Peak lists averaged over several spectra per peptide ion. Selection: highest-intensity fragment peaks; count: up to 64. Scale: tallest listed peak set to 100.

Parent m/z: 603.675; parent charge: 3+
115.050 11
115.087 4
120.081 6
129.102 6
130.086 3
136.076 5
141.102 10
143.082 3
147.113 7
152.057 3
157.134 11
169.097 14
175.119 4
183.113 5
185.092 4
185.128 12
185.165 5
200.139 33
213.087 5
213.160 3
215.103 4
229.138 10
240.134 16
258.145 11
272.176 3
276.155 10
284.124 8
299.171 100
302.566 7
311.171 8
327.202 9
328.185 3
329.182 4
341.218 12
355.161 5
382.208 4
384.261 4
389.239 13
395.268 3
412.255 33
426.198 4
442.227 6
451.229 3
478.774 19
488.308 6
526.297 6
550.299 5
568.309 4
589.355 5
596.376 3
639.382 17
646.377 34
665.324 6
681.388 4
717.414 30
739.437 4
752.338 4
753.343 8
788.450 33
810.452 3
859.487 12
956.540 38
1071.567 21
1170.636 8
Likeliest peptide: (carb)-ALAINLVDPAAAGTVIEK
Reliability: high
Modifications: carbamylation on the N-terminus | Elemental formula: C80H137N21O26 | Share of listed intensity explained: 86% | Bond coverage: 16 of 17 | Source protein: D-galactose/methyl-galactoside binding periplasmic protein MglB (mglB, P0AEE5) | Position in protein: 85-102 | Protein's organism: Escherichia coli | Stretches of unproven order: L2-A3
Assigned peaks: 147.113 y1; 276.155 y2; 389.239 y3; 488.308 y4; 589.355 y5; 646.377 y6; 717.414 y7; 788.450 y8; 859.487 y9; 956.540 y10; 478.774 y10(2+); 1071.567 y11; 1170.636 y12; 115.050 b1; 299.171 b3; 412.255 b4; 526.297 b5; 639.382 b6; 129.102 y1-H2O; 130.086 y1-NH3; 258.145 y2-H2O; 200.139 a2; 384.261 a4; 115.087 int AA-CO; 141.102 int PA-CO; 143.082 int AA; 157.134 int LA-CO; 169.097 int PA; 185.092 int DP-CO; 185.128 int LA; 185.165 int LV-CO; 213.087 int DP; 213.160 int LV; 215.103 int VD; 240.134 int PAA; 284.124 int DPA; 311.171 int PAAA; 327.202 int NLV; 328.185 int LVD; 329.182 int AGTV; 341.218 int INL; 355.161 int DPAA; 442.227 int NLVD

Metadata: The biological material was derived from Escherichia coli. Fragmentation was done with HCD.